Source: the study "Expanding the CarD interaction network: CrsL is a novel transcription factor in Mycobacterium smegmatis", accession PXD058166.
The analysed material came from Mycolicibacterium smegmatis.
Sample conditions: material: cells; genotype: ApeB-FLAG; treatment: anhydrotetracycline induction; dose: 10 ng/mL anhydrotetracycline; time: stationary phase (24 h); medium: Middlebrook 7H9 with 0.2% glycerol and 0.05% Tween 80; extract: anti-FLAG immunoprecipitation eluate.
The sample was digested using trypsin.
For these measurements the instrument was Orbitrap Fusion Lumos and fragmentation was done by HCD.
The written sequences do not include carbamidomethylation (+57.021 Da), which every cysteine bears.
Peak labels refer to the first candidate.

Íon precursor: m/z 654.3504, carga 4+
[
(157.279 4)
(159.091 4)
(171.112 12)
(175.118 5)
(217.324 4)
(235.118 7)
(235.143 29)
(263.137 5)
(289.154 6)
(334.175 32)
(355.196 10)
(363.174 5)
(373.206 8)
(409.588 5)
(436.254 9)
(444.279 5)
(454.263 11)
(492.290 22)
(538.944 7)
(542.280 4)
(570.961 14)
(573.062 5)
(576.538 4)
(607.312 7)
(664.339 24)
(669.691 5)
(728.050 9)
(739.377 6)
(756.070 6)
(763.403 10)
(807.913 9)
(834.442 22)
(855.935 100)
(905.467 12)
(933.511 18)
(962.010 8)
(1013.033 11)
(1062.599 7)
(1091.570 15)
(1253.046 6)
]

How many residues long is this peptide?
24 residues.

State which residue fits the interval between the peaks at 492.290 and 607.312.
The peaks are 115.022 apart, matching aspartate (D) with residue mass 115.027.

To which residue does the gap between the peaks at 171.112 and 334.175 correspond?
Observed 163.063, residue mass 163.063, matched to tyrosine (Y).

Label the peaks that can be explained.
175.118 (y1) | 492.290 (y4) | 607.312 (y5) | 664.339 (y6) | 763.403 (y7) | 834.442 (y8) | 933.511 (y9) | 855.935 (y15^2+) | 570.961 (y15^3+) | 905.467 (y16^2+) | 962.010 (y17^2+) | 1091.570 (y20^2+) | 728.050 (y20^3+) | 171.112 (b2) | 334.175 (b3) | 235.118 (int(PH)) | 235.143 (int(YV-CO)) | 263.137 (int(YV)) | 373.206 (int(GTTL)) | 159.091 (imm. W)

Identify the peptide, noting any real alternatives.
{"GLYVGTTLVPHWNDKVAVGDLGFR": "confident"}

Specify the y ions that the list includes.
y1, y4, y5, y6, y7, y8, y9, y15, y16, y17 and y20.

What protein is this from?
Export or membrane protein (MSMEI_2971, I7FD68), residues 62 to 85.

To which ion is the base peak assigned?
m/z 855.935 is due to y15^2+, that is, the last 15 residues (PHWNDKVAVGDLGFR), charge 2+.

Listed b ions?
b2 and b3.